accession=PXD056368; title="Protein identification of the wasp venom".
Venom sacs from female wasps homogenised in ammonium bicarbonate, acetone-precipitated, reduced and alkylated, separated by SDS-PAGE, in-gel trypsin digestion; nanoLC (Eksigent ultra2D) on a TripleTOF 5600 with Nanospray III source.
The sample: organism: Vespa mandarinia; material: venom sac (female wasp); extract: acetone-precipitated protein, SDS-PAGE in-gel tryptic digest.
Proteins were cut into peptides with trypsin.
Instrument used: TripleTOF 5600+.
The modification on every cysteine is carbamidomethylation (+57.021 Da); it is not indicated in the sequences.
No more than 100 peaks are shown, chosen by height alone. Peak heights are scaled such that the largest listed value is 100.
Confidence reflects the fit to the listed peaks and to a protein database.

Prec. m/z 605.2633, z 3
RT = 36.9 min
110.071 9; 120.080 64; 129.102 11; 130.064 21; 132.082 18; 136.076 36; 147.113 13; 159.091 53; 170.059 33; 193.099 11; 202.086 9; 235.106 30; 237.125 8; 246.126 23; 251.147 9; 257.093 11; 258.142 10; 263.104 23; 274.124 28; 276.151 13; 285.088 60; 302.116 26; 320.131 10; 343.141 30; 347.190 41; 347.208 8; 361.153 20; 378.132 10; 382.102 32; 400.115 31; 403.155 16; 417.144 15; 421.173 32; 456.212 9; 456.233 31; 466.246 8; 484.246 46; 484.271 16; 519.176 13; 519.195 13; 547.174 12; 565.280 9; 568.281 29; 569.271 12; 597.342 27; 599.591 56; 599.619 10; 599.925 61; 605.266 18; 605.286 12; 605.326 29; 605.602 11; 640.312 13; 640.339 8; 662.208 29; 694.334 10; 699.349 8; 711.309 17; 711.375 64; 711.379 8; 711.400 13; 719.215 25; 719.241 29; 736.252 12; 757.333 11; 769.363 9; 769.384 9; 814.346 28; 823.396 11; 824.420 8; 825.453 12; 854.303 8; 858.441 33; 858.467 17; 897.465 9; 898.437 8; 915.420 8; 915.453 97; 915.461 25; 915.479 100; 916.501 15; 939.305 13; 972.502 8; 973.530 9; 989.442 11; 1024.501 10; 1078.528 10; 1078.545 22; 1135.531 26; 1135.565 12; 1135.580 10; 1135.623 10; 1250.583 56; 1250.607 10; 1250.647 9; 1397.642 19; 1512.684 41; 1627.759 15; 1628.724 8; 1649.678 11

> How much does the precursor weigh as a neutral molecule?
The value is 1812.768 Da, the product of (m/z − 1.00728) and 3.

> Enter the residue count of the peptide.
The peptide has 15 residues.

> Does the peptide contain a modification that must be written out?
No.

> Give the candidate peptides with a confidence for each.
WDDFDGYGFNLHAEK [confident, 99%]

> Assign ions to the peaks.
110.07 H immonium
120.08 F immonium
129.10 y1-H2O
136.08 Y immonium
147.11 y1
159.09 W immonium
258.14 y2-H2O
274.12 a2
276.15 y2
302.12 b2
347.19 y3
378.13 int. DDF
417.14 b3
466.25 y4-H2O
484.25 y4
568.28 y10^2+
597.34 y5
599.59 p-NH3^3+
599.93 p-NH3^3+ isotope
605.27 p^3+
605.60 p^3+ isotope
711.38 y6
736.25 b6
814.35 y14^2+
858.44 y7
897.47 y8-H2O
898.44 y8-NH3
915.46 y8
1078.53 y9
1135.57 y10
1250.58 y11
1397.64 y12
1512.68 y13
1649.68 b14-H2O

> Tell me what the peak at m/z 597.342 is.
The annotation at m/z 597.342 is y5, which stands for the last 5 residues (LHAEK), charge 1+.

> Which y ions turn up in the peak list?
y1, y2, y3, y4, y5, y6, y7, y8, y9, y10, y11, y12, y13 and y14.

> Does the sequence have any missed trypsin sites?
None.

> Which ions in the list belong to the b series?
b2, b3 and b6.